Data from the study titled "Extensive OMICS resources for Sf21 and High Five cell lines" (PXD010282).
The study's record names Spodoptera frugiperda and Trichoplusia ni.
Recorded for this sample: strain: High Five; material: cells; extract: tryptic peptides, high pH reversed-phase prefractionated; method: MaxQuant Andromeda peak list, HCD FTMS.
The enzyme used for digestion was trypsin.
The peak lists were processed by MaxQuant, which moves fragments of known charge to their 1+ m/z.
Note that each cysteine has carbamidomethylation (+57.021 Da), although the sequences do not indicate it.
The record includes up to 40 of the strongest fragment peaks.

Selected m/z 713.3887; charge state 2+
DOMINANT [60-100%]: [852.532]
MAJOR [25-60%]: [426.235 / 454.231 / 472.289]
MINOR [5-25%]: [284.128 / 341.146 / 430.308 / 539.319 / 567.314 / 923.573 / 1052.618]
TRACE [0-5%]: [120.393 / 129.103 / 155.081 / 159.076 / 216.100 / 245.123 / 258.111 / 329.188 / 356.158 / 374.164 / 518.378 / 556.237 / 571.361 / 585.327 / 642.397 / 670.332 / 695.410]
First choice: TGSQEAPIAVPLSR (prob. 99%)
Modifications: none; Formula: C61H104N18O21; Neutral mass: 1424.763 Da; Residues the ladder does not order: T1-G2, S3-Q4, P7-I8, P11-R14
Marked peaks:
159.08 → b2
216.10 → SQ internal
245.12 → y2-NH3
258.11 → QE internal
356.16 → b4-H2O
374.16 → b4
472.29 → y4
556.24 → b6-H2O
571.36 → y5
642.40 → y6
852.53 → y8
923.57 → y9
1052.62 → y10